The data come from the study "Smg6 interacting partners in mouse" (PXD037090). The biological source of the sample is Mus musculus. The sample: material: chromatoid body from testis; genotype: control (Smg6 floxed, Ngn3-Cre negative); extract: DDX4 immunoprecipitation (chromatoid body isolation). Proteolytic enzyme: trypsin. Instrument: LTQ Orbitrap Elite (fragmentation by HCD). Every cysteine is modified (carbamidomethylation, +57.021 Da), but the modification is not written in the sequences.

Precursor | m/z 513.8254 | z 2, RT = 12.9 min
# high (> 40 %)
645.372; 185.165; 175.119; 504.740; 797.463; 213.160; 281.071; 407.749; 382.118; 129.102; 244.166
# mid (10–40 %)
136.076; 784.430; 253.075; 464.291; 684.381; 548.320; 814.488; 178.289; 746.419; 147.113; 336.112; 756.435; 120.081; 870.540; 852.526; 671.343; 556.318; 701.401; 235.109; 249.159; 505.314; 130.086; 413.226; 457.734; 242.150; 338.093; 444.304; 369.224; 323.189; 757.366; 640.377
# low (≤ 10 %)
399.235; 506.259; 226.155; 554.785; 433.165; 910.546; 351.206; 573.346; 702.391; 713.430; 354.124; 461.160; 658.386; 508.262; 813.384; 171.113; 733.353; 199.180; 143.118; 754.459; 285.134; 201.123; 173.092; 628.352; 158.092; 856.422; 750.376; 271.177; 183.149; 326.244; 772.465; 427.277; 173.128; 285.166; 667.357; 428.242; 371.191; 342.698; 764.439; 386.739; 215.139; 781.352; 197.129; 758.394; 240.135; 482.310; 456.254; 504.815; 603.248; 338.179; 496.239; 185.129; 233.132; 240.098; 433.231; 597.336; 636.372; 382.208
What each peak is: 175.12 y1 +R, 444.30 y3 +LR, 573.35 y4 +E, 701.40 y5 +Q, 351.21 y5++, 814.49 y6 +L, 407.75 y6++, 464.29 y7++ +I, 213.16 b2 +VI, 326.24 b3 +L, 852.53 b7, 158.09 y1-NH3, 427.28 y3-NH3, 556.32 y4-NH3, 684.38 y5-NH3, 797.46 y6-NH3, 399.24 y6-NH3++, 910.55 y7-NH3, 185.17 a2, 504.82 precursor-H2O++, 505.31 precursor-NH3++, 371.19 internal LQE
Candidates:
  VILQELRR [almost certain]
Elemental formula: C45H83N15O12
Precursor error: +1.6 ppm
Intensity explained: 35%
Observed mass: 1025.636 Da